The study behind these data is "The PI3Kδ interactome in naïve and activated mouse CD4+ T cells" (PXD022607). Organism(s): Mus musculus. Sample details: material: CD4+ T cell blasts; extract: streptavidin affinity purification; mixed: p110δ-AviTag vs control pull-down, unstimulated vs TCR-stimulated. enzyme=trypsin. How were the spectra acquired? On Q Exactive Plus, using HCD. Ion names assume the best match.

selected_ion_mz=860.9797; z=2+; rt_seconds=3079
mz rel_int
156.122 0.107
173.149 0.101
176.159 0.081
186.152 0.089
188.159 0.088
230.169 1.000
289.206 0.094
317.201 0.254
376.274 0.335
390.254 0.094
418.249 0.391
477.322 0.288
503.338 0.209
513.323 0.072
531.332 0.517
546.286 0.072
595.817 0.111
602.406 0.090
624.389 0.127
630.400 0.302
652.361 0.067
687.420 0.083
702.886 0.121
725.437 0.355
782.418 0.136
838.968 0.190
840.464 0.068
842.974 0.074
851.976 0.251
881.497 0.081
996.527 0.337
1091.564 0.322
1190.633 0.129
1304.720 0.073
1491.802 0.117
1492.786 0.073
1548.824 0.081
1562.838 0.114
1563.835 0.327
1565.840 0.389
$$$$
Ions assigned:
m/z 376.274: y1 +K(+229.16)
m/z 477.322: y2 +T
m/z 624.389: y3 +F
m/z 725.437: y4 +T
m/z 840.464: y5 +D
m/z 1091.564: y7 +GH(+57.02)
m/z 546.286: y7²⁺
m/z 1190.633: y8 +V
m/z 595.817: y8²⁺
m/z 652.361: y9²⁺ +L
m/z 702.886: y10²⁺ +T
m/z 317.201: b1 +(+229.16)-S
m/z 418.249: b2 +T
m/z 531.332: b3 +L
m/z 630.400: b4 +V
m/z 687.420: b5 +G
m/z 881.497: b6 +H(+57.02)
m/z 996.527: b7 +D
m/z 513.323: b3-H2O
m/z 289.206: a1
m/z 390.254: a2
m/z 503.338: a3
m/z 602.406: a4
m/z 851.976: prec-H2O²⁺
m/z 230.169: cleaved tag
Assignment: (+229.16)-STLVGH(+57.02)DTFTK(+229.16)
Assignment confidence: strong
Could also be: none in contention
Mods: a TMT 6/10/11-plex tag on the N-terminus, carbamidomethylation on H6 and a TMT 6/10/11-plex tag on K11; Chemical formula: C71[13C]8H127N17[15N]2O23; Share of listed intensity explained: 74%; From protein: Streptavidin (P22629); Position in protein: 146-156; Species: Streptomyces avidinii; Residues the ladder does not order: none